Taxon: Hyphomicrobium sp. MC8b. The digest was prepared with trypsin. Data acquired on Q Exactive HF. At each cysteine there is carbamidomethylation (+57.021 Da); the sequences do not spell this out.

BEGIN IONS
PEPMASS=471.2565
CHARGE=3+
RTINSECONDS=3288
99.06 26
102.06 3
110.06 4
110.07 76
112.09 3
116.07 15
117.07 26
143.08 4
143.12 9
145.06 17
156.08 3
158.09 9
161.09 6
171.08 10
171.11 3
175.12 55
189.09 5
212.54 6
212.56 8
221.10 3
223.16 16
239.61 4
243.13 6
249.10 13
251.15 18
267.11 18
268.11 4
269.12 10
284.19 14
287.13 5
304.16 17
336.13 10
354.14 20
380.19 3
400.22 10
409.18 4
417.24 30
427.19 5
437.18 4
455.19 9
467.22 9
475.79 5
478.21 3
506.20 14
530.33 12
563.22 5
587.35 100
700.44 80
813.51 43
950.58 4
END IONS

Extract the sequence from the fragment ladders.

The precursor ion (m/z 471.2565, charge 3+) has a neutral mass of 1410.748 Da.

The y ladder begins at 19.018 (water plus a proton) and is read from the C-terminus:
y1 175.12: +156.10 = R
y2 304.16: +129.04 = E
y3 417.24: +113.08 = L/I
y4 530.33: +113.09 = L/I
y5 587.35: +57.02 = G
y6 700.44: +113.09 = L/I
y7 813.51: +113.07 = L/I
y8 950.58: +137.07 = H
Going from the last y ion to the whole peptide (MH+): 461.17 = residues not identified by this step

Combined: (461.17 Da)HLLGLLER. These steps give only the mass of each gap. L stands for leucine or isoleucine, which have the same mass.

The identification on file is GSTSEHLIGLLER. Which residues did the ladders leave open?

GSTSE accounts for the 461.17 gap (calc. 461.176).
Whole peptide: calculated 1410.747 Da, measured 1410.748.

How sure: almost certain
Fragment matches: 175.12 [y(1)]; 304.16 [y(2)]; 417.24 [y(3)]; 530.33 [y(4)]; 587.35 [y(5)]; 700.44 [y(6)]; 813.51 [y(7)]; 950.58 [y(8)]; 475.79 [y(8)(2+)]; 145.06 [b(2)]; 158.09 [y(1)-NH3]; 287.13 [y(2)-NH3]; 400.22 [y(3)-NH3]; 117.07 [a(2)]; 143.12 [internal IG-CO]; 161.09 [internal ST-CO]; 171.08 [internal ST-H2O]; 171.11 [internal IG]; 189.09 [internal ST]; 223.16 [internal HL-CO]; 243.13 [internal LE]; 249.10 [internal EH-H2O]; 251.15 [internal HL]; 267.11 [internal EH]; 284.19 [internal LIG]; 336.13 [internal SEH-H2O]; 354.14 [internal SEH]; 380.19 [internal EHL]; 455.19 [internal TSEH]; 467.22 [internal SEHL]; 102.06 [imm(E)]; 110.07 [imm(H)]; 112.09 [imm(R-NH3)]